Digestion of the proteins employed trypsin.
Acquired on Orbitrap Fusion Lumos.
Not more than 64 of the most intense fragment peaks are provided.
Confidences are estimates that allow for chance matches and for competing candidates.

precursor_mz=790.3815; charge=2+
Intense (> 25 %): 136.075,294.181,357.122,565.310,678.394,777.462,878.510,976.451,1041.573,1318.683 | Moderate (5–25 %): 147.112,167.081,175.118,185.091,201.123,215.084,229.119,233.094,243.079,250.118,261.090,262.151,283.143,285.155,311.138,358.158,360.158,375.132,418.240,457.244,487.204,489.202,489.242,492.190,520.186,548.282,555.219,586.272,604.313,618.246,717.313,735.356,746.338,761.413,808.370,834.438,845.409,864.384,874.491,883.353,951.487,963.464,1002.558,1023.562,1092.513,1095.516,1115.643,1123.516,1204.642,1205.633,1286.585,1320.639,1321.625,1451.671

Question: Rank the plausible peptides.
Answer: KMDLEEVMFYFK
Est. probability: 0.99
Also possible: none in contention

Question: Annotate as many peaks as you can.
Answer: 136.075 (imm(Y)), 294.181 (y2), 976.451 (b8), 845.409 (b7), 1123.516 (b9), 147.112 (y1), 457.244 (y3), 735.356 (y5), 604.313 (y4), 1320.639 (y10), 1451.671 (y11), 963.464 (y7), 487.204 (internal DLEE), 1092.513 (y8), 746.338 (b6), 489.202 (internal MDLE), 834.438 (y6), 360.158 (internal MDL), 1286.585 (b10), 1095.516 (a9)
Likely also present: EMNYYTVLFGVSR/2 at m/z 789.89, with 175.118 (y1), 261.090 (b2), 262.151 (y2), 375.132 (b3), 418.240 (y4), 565.310 (y5), 678.394 (y6), 777.462 (y7), 878.510 (y8), 1041.573 (y9), 1204.642 (y10), 1318.683 (y11)